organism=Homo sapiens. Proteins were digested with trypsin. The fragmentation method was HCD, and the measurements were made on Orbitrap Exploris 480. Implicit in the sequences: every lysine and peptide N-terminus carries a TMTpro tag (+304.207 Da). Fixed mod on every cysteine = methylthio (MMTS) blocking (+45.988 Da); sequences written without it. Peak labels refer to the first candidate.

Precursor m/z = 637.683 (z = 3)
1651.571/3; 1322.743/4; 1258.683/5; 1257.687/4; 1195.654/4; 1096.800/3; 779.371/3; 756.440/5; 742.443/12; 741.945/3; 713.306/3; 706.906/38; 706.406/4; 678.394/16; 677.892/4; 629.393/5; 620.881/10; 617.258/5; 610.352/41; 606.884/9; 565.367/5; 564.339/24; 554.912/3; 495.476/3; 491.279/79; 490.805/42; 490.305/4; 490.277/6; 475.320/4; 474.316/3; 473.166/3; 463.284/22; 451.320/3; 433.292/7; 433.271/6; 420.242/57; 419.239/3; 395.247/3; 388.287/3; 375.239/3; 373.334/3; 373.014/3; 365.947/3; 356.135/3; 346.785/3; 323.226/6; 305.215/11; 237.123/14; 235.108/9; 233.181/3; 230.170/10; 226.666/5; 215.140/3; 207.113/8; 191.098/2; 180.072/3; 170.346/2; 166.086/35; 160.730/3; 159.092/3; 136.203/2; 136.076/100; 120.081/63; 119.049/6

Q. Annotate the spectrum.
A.
166.086,y1
237.123,y2
433.271,b1
433.292,b2(2+)
490.805,b3(2+)
564.339,b4(2+)
620.881,b5(2+)
678.394,b6(2+)
706.906,b7(2+)
756.440,b8(2+)
207.113,internal-YA-CO
235.108,internal-YA
120.081,imm(F)
136.076,imm(Y)
305.215,cleaved tag

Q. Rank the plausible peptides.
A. {"QKDFLDGVYAF": 0.99}

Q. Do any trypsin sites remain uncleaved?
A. The sequence shows 1: after K2.